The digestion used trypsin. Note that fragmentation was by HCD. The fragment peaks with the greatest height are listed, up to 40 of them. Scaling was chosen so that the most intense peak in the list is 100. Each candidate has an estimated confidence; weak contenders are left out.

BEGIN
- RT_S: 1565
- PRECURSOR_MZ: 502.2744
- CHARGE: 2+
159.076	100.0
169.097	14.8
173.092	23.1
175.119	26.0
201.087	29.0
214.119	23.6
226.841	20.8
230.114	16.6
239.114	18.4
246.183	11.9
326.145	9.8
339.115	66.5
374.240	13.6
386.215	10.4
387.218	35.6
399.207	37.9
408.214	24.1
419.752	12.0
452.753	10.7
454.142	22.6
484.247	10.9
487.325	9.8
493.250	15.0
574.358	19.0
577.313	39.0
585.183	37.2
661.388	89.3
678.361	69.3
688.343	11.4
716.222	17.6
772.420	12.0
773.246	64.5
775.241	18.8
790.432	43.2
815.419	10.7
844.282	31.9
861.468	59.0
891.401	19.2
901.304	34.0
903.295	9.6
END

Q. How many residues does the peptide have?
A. 10 residues in total.

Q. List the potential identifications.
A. AAAESSIQVK (0.99)

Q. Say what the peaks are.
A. 214.119 (b3); 246.183 (y2); 374.240 (y3); 487.325 (y4); 574.358 (y5); 661.388 (y6); 772.420 (y7-H2O); 790.432 (y7); 861.468 (y8)
Likely interfering peptide: TSHTSIMAR, charge 2, m/z 502.25; its peaks: 175.119 (y1); 326.145 (b3); 577.313 (y5); 678.361 (y6); 815.419 (y7)